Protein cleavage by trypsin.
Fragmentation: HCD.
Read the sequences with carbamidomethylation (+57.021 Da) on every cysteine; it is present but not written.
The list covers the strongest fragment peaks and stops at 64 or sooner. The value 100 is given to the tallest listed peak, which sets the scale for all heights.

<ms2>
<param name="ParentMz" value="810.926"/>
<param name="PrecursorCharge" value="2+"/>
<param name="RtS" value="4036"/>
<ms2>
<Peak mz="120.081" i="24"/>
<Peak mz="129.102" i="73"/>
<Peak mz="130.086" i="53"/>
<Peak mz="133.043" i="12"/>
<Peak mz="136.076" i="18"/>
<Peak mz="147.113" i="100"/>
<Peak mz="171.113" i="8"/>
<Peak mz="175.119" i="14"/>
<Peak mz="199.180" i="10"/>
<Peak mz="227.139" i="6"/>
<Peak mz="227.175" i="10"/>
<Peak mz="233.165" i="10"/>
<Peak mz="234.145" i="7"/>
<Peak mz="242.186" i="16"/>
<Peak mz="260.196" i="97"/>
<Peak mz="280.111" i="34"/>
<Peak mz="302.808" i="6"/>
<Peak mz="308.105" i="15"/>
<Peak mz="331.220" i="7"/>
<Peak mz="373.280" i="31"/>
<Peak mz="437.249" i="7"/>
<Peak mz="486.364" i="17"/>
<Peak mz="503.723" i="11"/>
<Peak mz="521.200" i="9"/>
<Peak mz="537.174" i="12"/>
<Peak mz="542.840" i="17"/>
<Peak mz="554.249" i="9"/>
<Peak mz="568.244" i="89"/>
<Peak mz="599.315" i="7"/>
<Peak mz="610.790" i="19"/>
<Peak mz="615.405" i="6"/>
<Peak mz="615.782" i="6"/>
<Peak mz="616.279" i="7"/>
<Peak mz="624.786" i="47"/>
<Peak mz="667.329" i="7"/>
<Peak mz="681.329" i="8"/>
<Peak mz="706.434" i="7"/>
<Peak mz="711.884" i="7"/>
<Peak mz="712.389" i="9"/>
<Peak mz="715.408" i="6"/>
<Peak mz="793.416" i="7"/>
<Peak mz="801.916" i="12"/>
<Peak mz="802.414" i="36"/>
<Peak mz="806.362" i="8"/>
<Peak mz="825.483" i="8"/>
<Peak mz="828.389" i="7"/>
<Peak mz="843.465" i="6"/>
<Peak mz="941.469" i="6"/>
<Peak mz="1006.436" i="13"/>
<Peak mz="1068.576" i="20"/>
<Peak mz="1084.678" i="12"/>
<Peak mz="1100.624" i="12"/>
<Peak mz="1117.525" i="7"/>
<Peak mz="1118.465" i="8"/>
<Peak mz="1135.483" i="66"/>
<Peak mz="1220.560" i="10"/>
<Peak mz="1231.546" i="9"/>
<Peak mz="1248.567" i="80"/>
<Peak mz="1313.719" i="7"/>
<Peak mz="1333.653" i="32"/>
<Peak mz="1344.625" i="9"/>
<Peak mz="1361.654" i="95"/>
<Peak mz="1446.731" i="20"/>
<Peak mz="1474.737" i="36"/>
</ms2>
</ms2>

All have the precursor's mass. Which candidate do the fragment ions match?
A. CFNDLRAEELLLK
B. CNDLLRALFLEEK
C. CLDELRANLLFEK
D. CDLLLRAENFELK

A, peptide CFNDLRAEELLLK. Matched b and y ion counts: 19 for A, 3 for B, 2 for C and 5 for D.

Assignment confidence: 99%
Marked peaks:
immonium F 120.081
y1-H2O 129.102
y1-NH3 130.086
a1 133.043
y1 147.113
int. LL-CO 199.180
int. LL 227.175
y2-H2O 242.186
y2 260.196
a2 280.111
b2 308.105
y3 373.280
y4 486.364
b8^2+ 503.723
b4 537.174
y9^2+ 542.840
b9^2+ 568.244
y5 615.405
b10-H2O^2+ 615.782
b10-NH3^2+ 616.279
b10^2+ 624.786
b11^2+ 681.329
p-H2O^2+ 801.916
p-NH3^2+ 802.414
b6 806.362
b8 1006.436
y9 1084.678
b9-NH3 1118.465
b9 1135.483
b10-NH3 1231.546
b10 1248.567
a11 1333.653
b11-NH3 1344.625
b11 1361.654
a12 1446.731
b12 1474.737